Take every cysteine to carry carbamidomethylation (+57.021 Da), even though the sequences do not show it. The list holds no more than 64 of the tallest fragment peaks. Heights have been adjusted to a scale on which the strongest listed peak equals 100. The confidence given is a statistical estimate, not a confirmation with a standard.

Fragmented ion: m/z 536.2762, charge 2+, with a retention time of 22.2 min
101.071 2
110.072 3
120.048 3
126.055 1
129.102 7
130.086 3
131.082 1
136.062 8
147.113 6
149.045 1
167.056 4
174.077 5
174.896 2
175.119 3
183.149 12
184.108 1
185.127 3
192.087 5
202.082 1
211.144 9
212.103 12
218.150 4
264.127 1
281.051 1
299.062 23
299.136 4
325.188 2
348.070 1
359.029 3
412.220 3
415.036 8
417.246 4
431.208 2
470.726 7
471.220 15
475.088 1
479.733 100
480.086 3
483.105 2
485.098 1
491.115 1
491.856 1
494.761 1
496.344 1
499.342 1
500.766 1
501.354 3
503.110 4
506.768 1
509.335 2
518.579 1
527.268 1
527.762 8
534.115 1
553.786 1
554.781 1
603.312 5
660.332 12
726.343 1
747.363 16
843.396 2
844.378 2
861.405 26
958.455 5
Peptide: LPNSGGEAQAK
Assignment confidence: 99%
Modifications: none
Chemical formula: C44H74N14O17
Monoisotopic mass: 1070.5356 Da
Share of listed intensity explained: 72%
Bonds covered: 9 of 10
Observed mass: 1070.538 Da
Labelled peaks: {"Imm-Q": 101.071, "y1-18": 129.102, "y1-17": 130.086, "y1": 147.113, "a2": 183.149, "internal PN-28": 184.108, "internal NS": 202.082, "b2": 211.144, "internal PN": 212.103, "y2": 218.150, "internal PNS": 299.136, "b3": 325.188, "b4": 412.220, "y4": 417.246, "y9^2+": 431.208, "y10-18^2+": 470.726, "y10-17^2+": 471.220, "y10^2+": 479.733, "precursor-18^2+": 527.268, "precursor-17^2+": 527.762, "y6": 603.312, "y7": 660.332, "b8": 726.343, "y8": 747.363, "y9-18": 843.396, "y9-17": 844.378, "y9": 861.405, "y10": 958.455}

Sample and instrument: The sample material stems from Homo sapiens. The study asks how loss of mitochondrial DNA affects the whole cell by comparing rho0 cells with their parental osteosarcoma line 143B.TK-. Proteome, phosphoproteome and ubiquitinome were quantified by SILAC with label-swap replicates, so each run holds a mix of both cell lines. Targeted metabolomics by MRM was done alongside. Experimental condition: material: cells; strain: 143B.TK- and its rho0 derivative (mixed); method: SILAC labelling, Q Exactive; silac mix: rho0 cells versus parental 143B.TK- cells. Which fragmentation method? HCD.